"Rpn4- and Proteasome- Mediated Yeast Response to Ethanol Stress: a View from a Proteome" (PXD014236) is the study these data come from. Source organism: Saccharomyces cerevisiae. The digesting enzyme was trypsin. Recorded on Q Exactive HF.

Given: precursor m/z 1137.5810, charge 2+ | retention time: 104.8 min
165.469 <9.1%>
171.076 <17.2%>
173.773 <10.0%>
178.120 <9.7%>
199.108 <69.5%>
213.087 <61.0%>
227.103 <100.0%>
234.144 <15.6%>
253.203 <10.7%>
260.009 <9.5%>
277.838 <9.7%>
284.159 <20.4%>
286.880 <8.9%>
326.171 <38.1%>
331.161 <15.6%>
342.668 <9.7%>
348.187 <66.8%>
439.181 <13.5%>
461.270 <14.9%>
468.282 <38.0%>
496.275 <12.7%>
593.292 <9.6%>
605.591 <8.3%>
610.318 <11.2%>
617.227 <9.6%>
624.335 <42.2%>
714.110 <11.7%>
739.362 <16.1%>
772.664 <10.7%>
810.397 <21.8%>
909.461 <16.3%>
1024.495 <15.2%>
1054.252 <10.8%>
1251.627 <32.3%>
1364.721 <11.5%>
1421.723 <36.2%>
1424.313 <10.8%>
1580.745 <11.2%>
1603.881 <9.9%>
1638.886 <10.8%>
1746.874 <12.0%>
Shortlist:
1. STLPEPDLGLNLDVADYINSK [confident]
Elemental formula: C100H160N24O36 | Calculated mass: 2273.1427 Da | Bonds covered: 12 of 20 | From protein: ADP-ribosylation factor-binding protein GGA1 (GGA1, Q06336) | Protein positions: 32-52 | Precursor neutral mass: 2273.147 Da
Interpreted peaks: 234.144 is y(2); 348.187 is y(3); 461.270 is y(4); 624.335 is y(5); 739.362 is y(6); 810.397 is y(7); 909.461 is y(8); 1024.495 is y(9); 1251.627 is y(11); 1364.721 is y(12); 1421.723 is y(13); 1746.874 is y(16); 331.161 is y(3)-NH3; 171.076 is b(2)-H2O; 284.159 is b(3)-H2O; 199.108 is internal-PE-CO; 213.087 is internal-PD; 227.103 is internal-PE; 326.171 is internal-PDL; 439.181 is internal-PEPD; 496.275 is internal-PDLGL; 610.318 is internal-PDLGLN